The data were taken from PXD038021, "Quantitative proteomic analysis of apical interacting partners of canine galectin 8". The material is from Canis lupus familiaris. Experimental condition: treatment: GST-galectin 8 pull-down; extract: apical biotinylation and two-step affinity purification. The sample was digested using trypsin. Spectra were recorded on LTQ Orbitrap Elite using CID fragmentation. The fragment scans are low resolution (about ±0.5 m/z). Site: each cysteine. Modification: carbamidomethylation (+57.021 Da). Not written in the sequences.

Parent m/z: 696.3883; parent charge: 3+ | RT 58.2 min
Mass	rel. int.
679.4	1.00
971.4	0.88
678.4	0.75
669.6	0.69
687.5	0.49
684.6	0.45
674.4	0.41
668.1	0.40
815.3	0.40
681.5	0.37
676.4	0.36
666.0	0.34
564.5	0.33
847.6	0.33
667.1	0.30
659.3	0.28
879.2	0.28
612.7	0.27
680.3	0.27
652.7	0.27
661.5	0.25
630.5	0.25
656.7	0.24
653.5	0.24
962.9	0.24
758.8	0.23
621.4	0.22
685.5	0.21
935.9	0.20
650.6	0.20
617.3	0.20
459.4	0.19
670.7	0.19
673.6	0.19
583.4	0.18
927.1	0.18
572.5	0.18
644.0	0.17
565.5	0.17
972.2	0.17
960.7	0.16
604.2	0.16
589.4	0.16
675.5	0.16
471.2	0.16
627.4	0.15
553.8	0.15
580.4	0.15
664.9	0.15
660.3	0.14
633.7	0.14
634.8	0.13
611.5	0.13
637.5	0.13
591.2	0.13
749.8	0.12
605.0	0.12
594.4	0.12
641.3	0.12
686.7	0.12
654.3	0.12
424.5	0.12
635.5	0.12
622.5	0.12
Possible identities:
1. RVELLSEGNELQFIQLAK, 99%
PTMs: none | Calculated mass: 2086.1423 Da | Backbone bonds with an ion: 7 of 17 | Measured neutral mass: 2086.143 Da
Marked peaks: {"y4": 459.4, "b10++": 564.5, "y5": 572.5, "b12++": 684.6, "b14++": 815.3, "y7": 847.6, "b15++": 879.2, "y8": 960.7, "b17++": 971.4}